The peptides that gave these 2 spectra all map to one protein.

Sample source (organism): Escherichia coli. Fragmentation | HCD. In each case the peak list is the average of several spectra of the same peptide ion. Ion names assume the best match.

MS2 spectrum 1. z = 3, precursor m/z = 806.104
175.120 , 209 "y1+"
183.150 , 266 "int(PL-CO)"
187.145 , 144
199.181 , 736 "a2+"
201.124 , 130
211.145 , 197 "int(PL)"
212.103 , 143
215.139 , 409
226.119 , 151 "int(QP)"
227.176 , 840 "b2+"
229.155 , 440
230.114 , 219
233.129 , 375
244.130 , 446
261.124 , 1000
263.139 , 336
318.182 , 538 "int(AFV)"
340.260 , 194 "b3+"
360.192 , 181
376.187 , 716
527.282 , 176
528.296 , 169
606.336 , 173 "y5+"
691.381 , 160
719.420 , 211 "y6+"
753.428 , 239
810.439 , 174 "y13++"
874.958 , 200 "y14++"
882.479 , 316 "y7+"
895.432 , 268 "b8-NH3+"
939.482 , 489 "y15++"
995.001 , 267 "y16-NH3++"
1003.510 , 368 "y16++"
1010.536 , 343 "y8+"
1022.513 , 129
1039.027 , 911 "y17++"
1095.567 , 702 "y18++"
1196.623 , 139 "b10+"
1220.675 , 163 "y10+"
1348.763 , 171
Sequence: LLLAQEEDRQPLQYLNAFVR
Conf.: 99%
Runners-up: nothing close

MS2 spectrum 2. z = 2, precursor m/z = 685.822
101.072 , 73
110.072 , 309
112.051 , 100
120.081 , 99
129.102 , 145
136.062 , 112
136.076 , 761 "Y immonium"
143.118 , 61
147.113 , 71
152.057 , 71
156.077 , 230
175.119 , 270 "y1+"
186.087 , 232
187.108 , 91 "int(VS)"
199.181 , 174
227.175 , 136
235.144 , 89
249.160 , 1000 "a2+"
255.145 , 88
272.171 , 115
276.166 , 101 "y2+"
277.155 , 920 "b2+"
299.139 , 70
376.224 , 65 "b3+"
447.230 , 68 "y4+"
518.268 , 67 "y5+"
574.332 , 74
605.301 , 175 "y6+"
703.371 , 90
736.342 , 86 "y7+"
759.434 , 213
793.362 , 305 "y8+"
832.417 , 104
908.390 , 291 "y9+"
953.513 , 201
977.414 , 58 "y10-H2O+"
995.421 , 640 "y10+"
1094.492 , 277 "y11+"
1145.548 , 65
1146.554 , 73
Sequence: LYVSN(+0.98)GMSAGNTR
Conf.: 99%
Runners-up: nothing close

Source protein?
Ribosomal protein S12 methylthiotransferase accessory factor YcaO (ycaO, P75838).

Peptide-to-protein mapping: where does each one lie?
LYVSNGMSAGNTR (177-189), LLLAQEEDRQPLQYLNAFVR (511-530).

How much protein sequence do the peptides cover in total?
A total of 33 of 586 residues (6%).